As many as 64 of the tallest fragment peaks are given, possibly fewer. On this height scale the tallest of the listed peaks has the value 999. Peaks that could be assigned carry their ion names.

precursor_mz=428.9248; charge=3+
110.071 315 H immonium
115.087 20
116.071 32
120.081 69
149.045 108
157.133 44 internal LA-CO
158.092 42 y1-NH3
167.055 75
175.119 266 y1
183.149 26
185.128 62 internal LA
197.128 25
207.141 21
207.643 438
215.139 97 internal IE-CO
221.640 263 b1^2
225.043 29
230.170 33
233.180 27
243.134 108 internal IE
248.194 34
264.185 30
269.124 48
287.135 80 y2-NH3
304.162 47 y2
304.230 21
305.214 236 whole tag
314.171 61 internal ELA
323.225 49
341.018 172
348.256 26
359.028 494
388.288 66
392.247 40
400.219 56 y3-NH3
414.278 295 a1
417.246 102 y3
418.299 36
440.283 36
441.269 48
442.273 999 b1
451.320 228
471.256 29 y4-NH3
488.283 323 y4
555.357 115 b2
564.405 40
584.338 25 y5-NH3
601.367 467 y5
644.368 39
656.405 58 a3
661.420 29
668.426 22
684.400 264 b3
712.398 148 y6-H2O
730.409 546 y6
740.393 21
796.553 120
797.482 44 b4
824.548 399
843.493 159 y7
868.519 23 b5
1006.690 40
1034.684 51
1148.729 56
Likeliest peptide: [TMTpro]-HIELALER (prob. 99%)
Calculated monoisotopic mass: 1283.7522 Da
Intensity explained: 63%
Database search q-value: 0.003
Source protein: MICOS complex subunit Mic60 (Immt, Q3KR86)
Stretches of unproven order: none

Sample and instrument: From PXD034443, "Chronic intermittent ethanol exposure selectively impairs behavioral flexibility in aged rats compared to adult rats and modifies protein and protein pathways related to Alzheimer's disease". The sample originates from Rattus norvegicus. Experimental condition: material: hippocampus; time: aged (70 weeks old at start); tmt mix: ethanol gavage and water gavage rats; fraction: 22. The digesting enzyme was trypsin. The experiment used Q Exactive HF as its mass spectrometer.